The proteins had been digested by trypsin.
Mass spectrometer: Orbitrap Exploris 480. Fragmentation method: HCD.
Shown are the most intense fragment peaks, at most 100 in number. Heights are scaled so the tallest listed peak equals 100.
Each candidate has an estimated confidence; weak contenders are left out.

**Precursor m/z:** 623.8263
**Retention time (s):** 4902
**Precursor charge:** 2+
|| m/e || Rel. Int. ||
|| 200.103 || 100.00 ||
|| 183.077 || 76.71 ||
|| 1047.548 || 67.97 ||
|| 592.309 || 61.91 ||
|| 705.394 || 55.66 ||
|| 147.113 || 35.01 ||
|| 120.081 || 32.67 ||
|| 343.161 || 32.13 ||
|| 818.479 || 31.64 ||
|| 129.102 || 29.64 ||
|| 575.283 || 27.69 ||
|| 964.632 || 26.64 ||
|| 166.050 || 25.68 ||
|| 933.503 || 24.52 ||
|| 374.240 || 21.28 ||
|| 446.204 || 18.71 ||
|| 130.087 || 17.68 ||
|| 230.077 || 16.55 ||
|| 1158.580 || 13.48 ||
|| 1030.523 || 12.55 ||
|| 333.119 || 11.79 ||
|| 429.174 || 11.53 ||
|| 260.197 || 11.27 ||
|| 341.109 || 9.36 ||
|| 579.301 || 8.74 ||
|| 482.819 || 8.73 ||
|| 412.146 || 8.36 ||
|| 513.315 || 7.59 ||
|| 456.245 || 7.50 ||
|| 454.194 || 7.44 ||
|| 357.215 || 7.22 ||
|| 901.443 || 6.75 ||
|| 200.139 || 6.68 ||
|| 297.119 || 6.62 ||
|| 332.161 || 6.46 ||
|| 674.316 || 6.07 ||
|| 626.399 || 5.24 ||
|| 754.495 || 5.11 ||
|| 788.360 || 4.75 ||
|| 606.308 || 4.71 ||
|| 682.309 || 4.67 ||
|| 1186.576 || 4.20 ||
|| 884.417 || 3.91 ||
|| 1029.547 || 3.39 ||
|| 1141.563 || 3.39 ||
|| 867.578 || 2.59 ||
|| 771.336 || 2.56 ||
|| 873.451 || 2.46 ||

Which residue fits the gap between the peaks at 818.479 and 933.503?
The residue mass of aspartate (D) is 115.027, which matches the gap of 115.024.

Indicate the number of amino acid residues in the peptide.
It has 10 residues.

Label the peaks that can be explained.
b2 (200.103), b2-NH3 (183.077), y8 (1047.548), y4 (592.309), y5 (705.394), y1 (147.113), int NDL (343.161), y6 (818.479), y1-H2O (129.102), y4-NH3 (575.283), y7 (933.503), y3 (374.240), int IW[+31.9898]N (446.204), y1-NH3 (130.087), int ND (230.077), y9-NH3 (1158.580), y8-NH3 (1030.523), int W[+31.9898]N (333.119), b4 (429.174), y2 (260.197), y9-H2O^2 (579.301), b4-NH3 (412.146), int NDLI (456.245), y3-NH3 (357.215), b3-NH3 (297.119), int IW[+31.9898] (332.161), y8-H2O (1029.547)

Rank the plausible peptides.
AQNDLIW[+31.9898]NIK - 0.90

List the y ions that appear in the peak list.
y1, y2, y3, y4, y5, y6, y7 and y8.

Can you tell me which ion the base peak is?
m/z 200.103, ion b2, the first 2 residues (AQ), charge 1+.